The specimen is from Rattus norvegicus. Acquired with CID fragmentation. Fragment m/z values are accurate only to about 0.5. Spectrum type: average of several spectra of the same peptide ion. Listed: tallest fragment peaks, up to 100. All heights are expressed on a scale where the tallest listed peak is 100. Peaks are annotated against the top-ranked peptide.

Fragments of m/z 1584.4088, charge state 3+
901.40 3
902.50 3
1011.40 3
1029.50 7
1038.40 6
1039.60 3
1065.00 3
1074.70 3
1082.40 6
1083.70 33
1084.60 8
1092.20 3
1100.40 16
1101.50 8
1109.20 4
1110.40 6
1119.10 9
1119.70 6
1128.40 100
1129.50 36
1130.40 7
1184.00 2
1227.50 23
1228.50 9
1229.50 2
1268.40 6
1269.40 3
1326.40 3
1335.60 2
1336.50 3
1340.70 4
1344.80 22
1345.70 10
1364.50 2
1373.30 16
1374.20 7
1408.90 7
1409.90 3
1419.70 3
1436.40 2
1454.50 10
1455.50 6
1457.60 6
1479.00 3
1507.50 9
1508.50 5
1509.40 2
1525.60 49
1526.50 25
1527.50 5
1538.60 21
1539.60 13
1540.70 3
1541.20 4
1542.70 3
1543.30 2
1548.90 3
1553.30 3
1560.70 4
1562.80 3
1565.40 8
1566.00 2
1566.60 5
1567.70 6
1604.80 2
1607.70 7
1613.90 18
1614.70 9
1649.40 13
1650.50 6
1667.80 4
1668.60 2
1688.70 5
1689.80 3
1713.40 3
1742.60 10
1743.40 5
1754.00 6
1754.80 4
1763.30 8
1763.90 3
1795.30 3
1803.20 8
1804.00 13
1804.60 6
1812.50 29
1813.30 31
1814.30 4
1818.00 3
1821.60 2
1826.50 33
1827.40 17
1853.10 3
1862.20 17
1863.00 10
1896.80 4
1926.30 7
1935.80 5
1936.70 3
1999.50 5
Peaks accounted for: 1128.40 y10, 1525.60 b16, 1083.70 y20(2+), 1826.50 y36(2+), 1812.50 b37(2+), 1526.50 b16 isotope, 1227.50 y11, 1344.80 y25(2+), 1538.60 y14, 1613.90 y31(2+), 1862.20 y37(2+), 1373.30 y26(2+), 1100.40 b11, 1649.40 y32(2+), 1539.60 y14 isotope, 1454.50 b15, 1742.60 y34(2+), 1119.10 y21(2+), 1507.50 y29-18(2+) or b16-18, 1228.50 y11 isotope, 1763.30 b36(2+), 1101.50 b11 isotope, 1029.50 b10, 1110.40 y10-18, 1455.50 b15 isotope, 1082.40 b11-18, 1935.80 b20, 1999.50 y39(2+), 1667.80 y15, 1896.80 y17, 901.40 b9, 1011.40 b10-18, 1936.70 b20 isotope
Best hit: AGPQLEGTFQAPAGEAPPTDAGPPQEAPGDTQEPTLVPESSDTTTYK
Reliability: very likely
Other candidates: none found
PTMs: none | Formula: C205H312N52O78 | Theoretical neutral mass: 4750.2046 Da | Cleavages seen: 17 of 46 | Residues the ladder does not order: A1-T8, P12-A13, G14-E15, P17-D20, P23-E26, P28-D30, T31-Q32, P34-L36, P38-K47